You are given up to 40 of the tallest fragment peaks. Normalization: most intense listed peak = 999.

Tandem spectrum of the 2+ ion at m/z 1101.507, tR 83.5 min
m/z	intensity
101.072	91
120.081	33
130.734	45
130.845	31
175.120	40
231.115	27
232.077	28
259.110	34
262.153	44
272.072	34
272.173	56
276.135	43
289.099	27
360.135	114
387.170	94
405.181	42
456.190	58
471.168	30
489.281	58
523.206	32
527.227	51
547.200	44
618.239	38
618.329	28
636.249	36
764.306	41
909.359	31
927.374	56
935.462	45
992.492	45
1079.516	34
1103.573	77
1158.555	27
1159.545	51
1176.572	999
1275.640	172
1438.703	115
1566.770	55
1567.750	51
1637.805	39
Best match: EFQC(+57.02)AQYVPSGPGYENISR
Posterior probability: 99%
Modified residues: carbamidomethylation on C4
Elemental formula: C96H140N26O32S
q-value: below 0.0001
Organism: Candida albicans
Residues whose order the peaks leave open: E1-Q3, P12-Y14, N16-I17
Fragment ions: 175.120 y1 | 262.153 y2 | 489.281 y4 | 618.329 y5 | 935.462 y8 | 992.492 y9 | 1079.516 y10 | 1176.572 y11 | 1275.640 y12 | 1438.703 y13 | 1566.770 y14 | 1637.805 y15 | 405.181 b3 | 636.249 b5 | 764.306 b6 | 927.374 b7 | 1158.555 y11-H2O | 1159.545 y11-NH3 | 259.110 b2-H2O | 387.170 b3-H2O | 547.200 b4-H2O | 618.239 b5-H2O | 909.359 b7-H2O | 232.077 internal C(+57.02)A | 276.135 internal FQ | 289.099 internal QC(+57.02) | 360.135 internal QC(+57.02)A | 101.072 Q immonium | 120.081 F immonium

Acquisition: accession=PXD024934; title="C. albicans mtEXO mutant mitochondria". Sample origin: Candida albicans. Sample details: material: isolated mitochondria; extract: FASP trypsin digest. Proteolysis was carried out with trypsin. The instrument was LTQ Orbitrap Elite, and the fragmentation method was HCD.